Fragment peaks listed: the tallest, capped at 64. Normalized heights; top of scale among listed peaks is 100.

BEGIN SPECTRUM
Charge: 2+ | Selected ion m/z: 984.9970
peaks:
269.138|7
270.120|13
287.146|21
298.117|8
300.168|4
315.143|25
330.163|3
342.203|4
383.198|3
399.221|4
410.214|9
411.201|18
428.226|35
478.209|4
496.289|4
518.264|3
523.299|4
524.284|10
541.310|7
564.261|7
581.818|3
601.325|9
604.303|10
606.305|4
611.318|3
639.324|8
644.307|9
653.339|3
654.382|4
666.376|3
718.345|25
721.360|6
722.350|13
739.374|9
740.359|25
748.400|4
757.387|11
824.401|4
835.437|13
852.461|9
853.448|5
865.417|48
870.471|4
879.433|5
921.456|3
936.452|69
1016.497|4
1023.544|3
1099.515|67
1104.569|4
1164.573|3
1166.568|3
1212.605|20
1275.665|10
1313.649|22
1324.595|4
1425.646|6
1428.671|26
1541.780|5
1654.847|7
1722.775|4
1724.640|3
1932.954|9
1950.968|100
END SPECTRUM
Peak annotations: 604.303 = y6 | 718.345 = y7 | 865.417 = y8 | 936.452 = y9 | 1099.515 = y10 | 1212.605 = y11 | 1313.649 = y12 | 1428.671 = y13 | 1654.847 = y15 | 315.143 = b2 | 428.226 = b3 | 541.310 = b4 | 757.387 = b6 | 870.471 = b7 | 1104.569 = b9 | 298.117 = b2-17 | 410.214 = b3-18 | 411.201 = b3-17 | 523.299 = b4-18 | 524.284 = b4-17 | 739.374 = b6-18 | 740.359 = b6-17 | 852.461 = b7-18 | 853.448 = b7-17 | 1016.497 = b8-17 | 287.146 = a2 | 300.168 = int(WL) | 330.163 = int(IDT) | 342.203 = int(LID)
Rank 1: QWLIDTLYAFNSGAVDR (99%)
Monoisotopic mass: 1967.9741 Da
Mass error: +2.7 ppm
Cleavages seen: 10 of 16
Source protein: 26S proteasome non-ATPase regulatory subunit 13 (Psmd13, Q9WVJ2)
Neutral mass: 1967.979 Da
Order not fixed by the main ion series: Q1-W2, S12-R17

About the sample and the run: The sample analysed here came from Mus musculus. Sample conditions: material: sperm from caudal epididymis; time: 8 weeks old; multiplexed genotypes: Tmem232 knockout and wild type. Enzymatic digestion was performed using trypsin. Mass spectrometer: timsTOF Pro. Multiply charged fragments may be listed at their singly charged m/z, since the data were charge-deconvoluted.